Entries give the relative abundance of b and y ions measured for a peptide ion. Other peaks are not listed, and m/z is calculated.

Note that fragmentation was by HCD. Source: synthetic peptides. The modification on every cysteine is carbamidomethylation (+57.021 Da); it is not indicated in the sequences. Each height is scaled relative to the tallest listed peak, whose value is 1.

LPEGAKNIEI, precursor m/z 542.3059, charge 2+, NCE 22
132.102;0.120 y1
211.144;0.090 b2
261.145;0.050 y2
340.187;0.060 b3
397.208;0.010 b4
412.237;0.020 b8^2
437.237;0.020 y8^2
468.245;0.070 b5
476.759;0.630 b9^2
485.764;1.000 y9^2
596.340;0.020 b6
616.366;0.020 y5
687.404;0.010 y6
710.383;0.020 b7
744.425;0.070 y7
823.467;0.110 b8
873.468;0.100 y8
952.510;0.130 b9
970.520;0.040 y9

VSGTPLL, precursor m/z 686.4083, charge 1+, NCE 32
187.108;0.070 b2
244.129;0.030 b3
245.186;0.090 y2
342.239;1.000 y3
345.177;0.100 b4
442.230;0.050 b5
443.286;0.020 y4
555.314;0.060 b6
587.340;0.020 y6

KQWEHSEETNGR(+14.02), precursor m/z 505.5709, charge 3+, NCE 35
189.135;0.240 y1
246.156;0.150 y2
257.161;0.040 b2
355.174;0.100 b5^2
360.199;0.220 y3
461.247;0.430 y4
463.212;0.310 b7^2
472.215;0.460 y8^2
527.733;0.100 b8^2
572.283;0.190 b4
590.289;0.530 y5
629.776;0.060 y10^2
693.805;0.050 y11^2
709.342;0.050 b5
719.332;0.430 y6
806.364;1.000 y7
943.423;0.320 y8
1072.465;0.100 y9

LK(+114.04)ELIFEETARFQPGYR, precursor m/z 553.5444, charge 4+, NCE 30
175.119;0.050 y1
246.632;0.050 y4^2
356.229;0.060 b2
395.204;0.030 y3
462.246;0.030 y7^2
485.272;0.100 b3
492.257;0.210 y4
497.764;0.170 y8^2
500.913;0.040 y12^3
548.288;0.510 y9^2
598.356;0.360 b4
612.810;0.940 y10^2
620.315;0.010 y5
677.331;1.000 y11^2
711.440;0.410 b5
722.893;0.010 b11^2
750.865;0.760 y12^2
767.383;0.040 y6
807.407;0.050 y13^2
858.508;0.100 b6
987.551;0.020 b7

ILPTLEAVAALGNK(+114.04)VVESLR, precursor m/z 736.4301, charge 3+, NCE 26
175.119;0.054 y1
227.175;0.214 b2
375.235;0.036 y3
504.278;0.071 y4
538.360;0.018 b5
558.312;0.054 y9^2
603.346;0.071 y5
614.854;0.018 y10^2
685.891;0.036 y12^2
702.414;0.071 y6
735.425;0.018 y13^2
770.944;0.036 y14^2
835.465;0.107 y15^2
892.007;0.107 y16^2
942.531;0.054 y17^2
991.057;1.000 y18^2
1115.617;0.107 y9
1228.701;0.071 y10
1370.775;0.036 y12

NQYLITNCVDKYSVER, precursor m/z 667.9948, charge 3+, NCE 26
175.119;0.020 y1
243.109;0.310 b2
406.172;0.160 b3
490.262;0.030 y4
519.256;0.040 b4
578.277;0.020 y9^2
632.340;0.020 b5
635.298;0.070 y10^2
653.325;0.030 y5
685.822;0.410 y11^2
742.364;0.540 y12^2
781.420;0.050 y6
798.906;0.530 y13^2
880.438;1.000 y14^2
896.447;0.040 y7
995.516;0.020 y8
1269.589;0.020 y10
1370.637;0.010 y11

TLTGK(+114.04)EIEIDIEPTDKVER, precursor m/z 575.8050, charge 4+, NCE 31
175.119;0.070 y1
215.139;0.530 b2
308.177;0.020 b5^2
316.187;0.030 b3
401.207;0.160 y10^3
403.230;0.040 y3
422.730;0.610 y7^2
487.251;0.150 y8^2
531.325;0.080 y4
543.793;0.250 y9^2
601.307;0.660 y10^2
615.346;0.100 b5
643.337;0.300 y15^3
646.352;0.070 y5
657.849;0.500 y11^2
662.344;0.110 y16^3
696.027;0.520 y17^3
722.370;0.350 y12^2
744.389;0.120 b6
747.400;0.090 y6
778.912;0.200 y13^2
843.433;0.270 y14^2
844.452;1.000 y7
857.473;0.090 b7
885.444;0.070 b15^2
973.495;0.270 y8
986.515;0.080 b8
1086.579;0.070 y9
1201.606;0.060 y10

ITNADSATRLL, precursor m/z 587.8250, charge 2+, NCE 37
132.102;0.040 y1
215.139;0.210 b2
245.186;0.030 y2
329.182;0.070 b3
400.219;0.020 b4
401.287;0.050 y3
502.335;0.160 y4
515.246;0.010 b5
573.372;0.220 y5
660.404;1.000 y6
775.431;0.740 y7
846.468;0.540 y8
930.464;0.040 b9
960.511;0.790 y9
1043.548;0.060 b10
1061.559;0.400 y10